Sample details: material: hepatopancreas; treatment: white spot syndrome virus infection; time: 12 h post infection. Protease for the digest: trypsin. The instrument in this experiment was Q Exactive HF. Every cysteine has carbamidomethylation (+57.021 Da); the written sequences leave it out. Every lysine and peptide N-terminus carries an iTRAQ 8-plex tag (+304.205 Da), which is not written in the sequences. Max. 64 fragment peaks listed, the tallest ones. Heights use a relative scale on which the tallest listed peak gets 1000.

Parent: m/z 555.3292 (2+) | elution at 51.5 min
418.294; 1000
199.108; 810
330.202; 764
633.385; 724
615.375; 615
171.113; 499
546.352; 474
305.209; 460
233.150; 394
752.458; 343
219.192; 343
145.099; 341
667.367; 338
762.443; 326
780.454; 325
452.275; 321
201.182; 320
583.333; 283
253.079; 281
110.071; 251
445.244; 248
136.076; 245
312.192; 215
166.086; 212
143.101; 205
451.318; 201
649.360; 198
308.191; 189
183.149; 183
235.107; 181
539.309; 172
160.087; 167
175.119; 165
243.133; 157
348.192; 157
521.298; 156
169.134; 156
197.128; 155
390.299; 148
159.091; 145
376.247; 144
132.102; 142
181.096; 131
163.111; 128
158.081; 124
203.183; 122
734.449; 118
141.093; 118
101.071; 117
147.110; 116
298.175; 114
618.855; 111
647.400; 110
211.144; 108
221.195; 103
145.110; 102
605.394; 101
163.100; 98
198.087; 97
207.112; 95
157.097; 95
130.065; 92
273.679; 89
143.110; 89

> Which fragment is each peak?
101.071: Imm-Q
132.102: y1
233.150: y2
305.209: tag ion
312.192: y3-H2O
330.202: y3
390.299: a1
418.294: b1
546.352: b2
605.394: a3
615.375: b3-H2O
633.385: b3
752.458: a4
762.443: b4-H2O
780.454: b4

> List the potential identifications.
IQSFPTL
Confidence in the match: very strong, 99%

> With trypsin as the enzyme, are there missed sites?
Missed cleavages: none.